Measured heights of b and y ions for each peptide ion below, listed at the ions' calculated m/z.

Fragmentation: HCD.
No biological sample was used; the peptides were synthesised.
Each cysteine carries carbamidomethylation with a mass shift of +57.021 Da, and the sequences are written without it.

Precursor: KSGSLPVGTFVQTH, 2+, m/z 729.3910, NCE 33
```text
- 156.077 ... 100% [y1]
- 216.134 ... 8% [b2]
- 257.124 ... 53% [y2]
- 273.156 ... 4% [b3]
- 360.188 ... 6% [b4]
- 385.183 ... 19% [y3]
- 414.235 ... 2% [b9²⁺]
- 473.272 ... 32% [b5]
- 484.251 ... 23% [y4]
- 487.769 ... 1% [b10²⁺]
- 493.259 ... 5% [y9²⁺]
- 537.303 ... 1% [b11²⁺]
- 570.325 ... 2% [b6]
- 601.332 ... 15% [b12²⁺]
- 631.320 ... 8% [y5]
- 669.393 ... 8% [b7]
- 726.414 ... 2% [b8]
- 732.367 ... 4% [y6]
- 789.389 ... 18% [y7]
- 827.462 ... 6% [b9]
- 888.457 ... 5% [y8]
- 974.531 ... 8% [b10]
- 985.510 ... 47% [y9]
- 1073.599 ... 8% [b11]
- 1098.594 ... 3% [y10]
- 1185.626 ... 1% [y11]
- 1201.658 ... 5% [b12]
- 1242.648 ... 3% [y12]
- 1302.705 ... 3% [b13]
- 1329.680 ... 4% [y13]
```

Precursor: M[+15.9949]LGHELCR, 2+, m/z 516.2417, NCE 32
```text
- 175.119 ... 14% [y1]
- 261.127 ... 18% [b2]
- 318.148 ... 8% [b3]
- 335.150 ... 11% [y2]
- 357.671 ... 29% [y5²⁺]
- 386.182 ... 45% [y6²⁺]
- 442.724 ... 19% [y7²⁺]
- 448.234 ... 31% [y3]
- 455.207 ... 6% [b4]
- 577.276 ... 51% [y4]
- 584.250 ... 4% [b5]
- 697.334 ... 4% [b6]
- 714.335 ... 35% [y5]
- 771.357 ... 100% [y6]
- 857.364 ... 2% [b7]
- 884.441 ... 14% [y7]
```

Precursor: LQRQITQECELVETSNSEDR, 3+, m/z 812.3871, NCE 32
```text
- 175.119 ... 26% [y1]
- 242.150 ... 5% [b2]
- 290.146 ... 10% [y2]
- 398.251 ... 7% [b3]
- 419.188 ... 3% [y3]
- 434.754 ... 5% [b7²⁺]
- 499.275 ... 10% [b8²⁺]
- 506.221 ... 7% [y4]
- 526.310 ... 11% [b4]
- 579.290 ... 6% [b9²⁺]
- 620.263 ... 13% [y5]
- 639.394 ... 32% [b5]
- 643.812 ... 17% [b10²⁺]
- 700.354 ... 4% [b11²⁺]
- 707.295 ... 32% [y6]
- 740.441 ... 19% [b6]
- 808.343 ... 56% [y7]
- 868.500 ... 21% [b7]
- 937.386 ... 100% [y8]
- 997.543 ... 28% [b8]
- 1019.455 ... 5% [y17²⁺]
- 1036.454 ... 58% [y9]
- 1149.538 ... 20% [y10]
- 1157.573 ... 6% [b9]
- 1278.581 ... 9% [y11]
- 1286.616 ... 26% [b10]
- 1399.700 ... 9% [b11]
- 1438.611 ... 5% [y12]
- 1498.768 ... 4% [b12]
```